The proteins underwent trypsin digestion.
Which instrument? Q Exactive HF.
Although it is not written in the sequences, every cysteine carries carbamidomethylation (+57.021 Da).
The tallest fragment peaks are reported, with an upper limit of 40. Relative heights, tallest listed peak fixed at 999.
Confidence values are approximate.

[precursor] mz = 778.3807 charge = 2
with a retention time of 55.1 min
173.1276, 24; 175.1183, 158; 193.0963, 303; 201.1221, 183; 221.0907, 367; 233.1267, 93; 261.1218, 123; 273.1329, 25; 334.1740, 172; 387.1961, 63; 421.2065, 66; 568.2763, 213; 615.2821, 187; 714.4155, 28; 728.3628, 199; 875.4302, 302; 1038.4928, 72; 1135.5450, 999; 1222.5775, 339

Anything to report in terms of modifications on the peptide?
Negative.

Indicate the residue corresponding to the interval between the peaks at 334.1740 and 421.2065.
The peaks are 87.0325 apart, matching serine (S) with residue mass 87.0320.

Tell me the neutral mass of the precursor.
The calculation (m/z − 1.00728) × 2 returns 1554.747 Da.

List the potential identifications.
GYLSPYFINNPDR, 99%

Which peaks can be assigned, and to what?
y1 (175.1183), y3 (387.1961), y5 (615.2821), y6 (728.3628), y7 (875.4302), y8 (1038.4928), y9 (1135.5450), y9++ (568.2763), y10 (1222.5775), b2 (221.0907), b3 (334.1740), b4 (421.2065), a2 (193.0963), internal LS-CO (173.1276), internal LS (201.1221), internal PY-CO (233.1267), internal PY (261.1218)

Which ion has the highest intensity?
Assignment for m/z 1135.5450: y9, i.e. the last 9 residues (PYFINNPDR), charge 1+.

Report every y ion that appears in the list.
y1, y3, y5, y6, y7, y8, y9 and y10.

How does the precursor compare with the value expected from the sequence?
m/z calculated: 778.3806. Resulting error: +0.1 ppm.

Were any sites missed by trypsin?
No.